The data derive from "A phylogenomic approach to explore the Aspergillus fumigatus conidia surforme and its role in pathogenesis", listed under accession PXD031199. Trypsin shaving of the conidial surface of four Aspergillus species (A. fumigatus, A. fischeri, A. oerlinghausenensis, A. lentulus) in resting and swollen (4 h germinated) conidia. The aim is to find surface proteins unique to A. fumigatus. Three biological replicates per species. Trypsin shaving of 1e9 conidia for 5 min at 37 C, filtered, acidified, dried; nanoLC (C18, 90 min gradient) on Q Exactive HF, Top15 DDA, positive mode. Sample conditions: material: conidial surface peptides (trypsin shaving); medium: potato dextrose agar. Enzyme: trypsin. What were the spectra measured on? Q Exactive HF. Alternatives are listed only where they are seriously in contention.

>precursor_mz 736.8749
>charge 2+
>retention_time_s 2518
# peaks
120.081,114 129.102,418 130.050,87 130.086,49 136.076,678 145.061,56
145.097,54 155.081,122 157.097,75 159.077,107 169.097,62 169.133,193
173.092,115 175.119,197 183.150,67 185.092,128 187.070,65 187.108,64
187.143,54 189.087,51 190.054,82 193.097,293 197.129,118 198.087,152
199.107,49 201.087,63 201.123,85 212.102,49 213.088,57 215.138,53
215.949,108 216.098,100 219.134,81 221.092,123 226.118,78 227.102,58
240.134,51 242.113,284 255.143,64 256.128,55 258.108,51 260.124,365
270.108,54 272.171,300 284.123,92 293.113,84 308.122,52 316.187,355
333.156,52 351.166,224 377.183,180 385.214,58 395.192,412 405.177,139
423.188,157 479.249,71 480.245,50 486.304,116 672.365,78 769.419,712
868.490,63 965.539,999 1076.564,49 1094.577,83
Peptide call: ASGYEPVPGETIPR (99%)
Formula: C65H101N17O22
Precursor mass error: +3.1 ppm
Measured neutral mass: 1471.735 Da
Stretches of unproven order: A1-S2, G9-E10, T11-I12
Peak labels:
  175.119 y1
  272.171 y2
  486.304 y4
  672.365 y6
  769.419 y7
  385.214 y7++
  868.490 y8
  965.539 y9
  1094.577 y10
  159.077 b2
  216.098 b3
  255.143 y2-NH3
  1076.564 y10-H2O
  198.087 b3-H2O
  284.123 int(PGE)
  308.122 int(SGY)
  480.245 int(PVPGE)
  136.076 immonium Y